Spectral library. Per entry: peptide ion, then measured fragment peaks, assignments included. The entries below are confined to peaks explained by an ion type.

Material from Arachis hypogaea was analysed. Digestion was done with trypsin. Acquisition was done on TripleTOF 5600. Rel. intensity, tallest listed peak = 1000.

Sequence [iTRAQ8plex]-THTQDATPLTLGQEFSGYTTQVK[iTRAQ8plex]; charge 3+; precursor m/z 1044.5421
110.07 [233] [immonium H] 294.18 [514] [int TPL-H2O]
305.21 [257] [whole tag] 312.19 [232] [int TPL]
406.26 [307] [b1] 444.22 [238] [b5++]
451.32 [1000] [y1] 479.74 [164] [b6++]
543.32 [176] [b2] 550.39 [416] [y2]
644.36 [157] [b3] 772.44 [189] [b4]
779.48 [323] [y4] 880.55 [358] [y5]
887.46 [475] [b5] 958.50 [220] [b6]
1041.51 [904] [b7-H2O] 1059.54 [332] [b7]
1060.55 [399] [b7 iso1] 1100.62 [170] [y7]
1241.67 [211] [a9] 1269.69 [182] [b9]
1334.73 [213] [y9] 1352.71 [564] [b10-H2O]
Conf.: 0.99

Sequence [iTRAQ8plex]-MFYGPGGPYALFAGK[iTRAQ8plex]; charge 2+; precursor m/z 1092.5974
305.21 [234] [whole tag] 408.26 [191] [a1]
436.25 [1000] [b1] 451.32 [528] [y1]
508.34 [527] [y2] 555.32 [309] [a2]
579.38 [484] [y3] 746.40 [542] [b3]
803.41 [586] [b4] 1227.69 [197] [y9]
1345.67 [178] [b10] 1381.75 [223] [y11]
1438.82 [250] [y12] 1458.73 [177] [b11]
Conf.: 0.99

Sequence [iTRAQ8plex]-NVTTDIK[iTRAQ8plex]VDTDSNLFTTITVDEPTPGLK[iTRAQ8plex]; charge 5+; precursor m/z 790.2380
305.21 [422] [whole tag] 419.26 [511] [b1]
451.32 [1000] [y1] 518.32 [198] [b2]
564.39 [214] [y2] 602.34 [294] [b3-NH3]
718.47 [329] [y4] 740.45 [170] [b8++]
835.43 [232] [b5] 838.46 [321] [y13++]
949.52 [396] [b12++] 1000.54 [175] [y22+++]
1006.52 [220] [b13++] 1063.07 [194] [b14++]
1160.64 [186] [y8] 1380.80 [202] [b7]
1594.92 [211] [b9]
Conf.: 0.99

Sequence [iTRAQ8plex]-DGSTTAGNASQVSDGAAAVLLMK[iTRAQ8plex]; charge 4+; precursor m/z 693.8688
420.24 [270] [b1] 451.32 [1000] [y1]
477.26 [225] [b2] 546.27 [182] [b3-H2O]
564.29 [218] [b3] 582.36 [670] [y2]
665.34 [189] [b4] 748.38 [136] [b5-H2O]
766.38 [174] [b5] 808.52 [187] [y4]
837.43 [277] [b6] 894.45 [148] [b7]
1008.50 [135] [b8] 1079.53 [366] [b9]
Conf.: 0.99

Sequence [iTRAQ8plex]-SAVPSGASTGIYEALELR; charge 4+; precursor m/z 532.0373
136.08 [949] [immonium Y] 158.09 [124] [y1-NH3]
175.12 [229] [y1] 224.10 [175] [int PSG-H2O]
242.11 [139] [int PSG] 265.12 [104] [int YE-CO]
271.18 [92] [y2-NH3] 288.21 [335] [y2]
293.11 [128] [int YE] 305.21 [255] [whole tag]
313.15 [169] [int PSGA] 364.15 [95] [int YEA]
392.24 [413] [b1] 417.25 [169] [y3]
435.28 [184] [a2] 445.27 [282] [b2-H2O]
463.28 [1000] [b2] 530.32 [139] [y4]
534.35 [169] [a3] 562.34 [731] [b3]
601.37 [391] [y5] 713.38 [77] [y6-NH3]
730.41 [300] [y6] 803.44 [71] [b6]
893.46 [233] [y7] 1251.67 [64] [y11]
1449.71 [83] [y14-NH3] 1466.75 [62] [y14]
Conf.: 0.99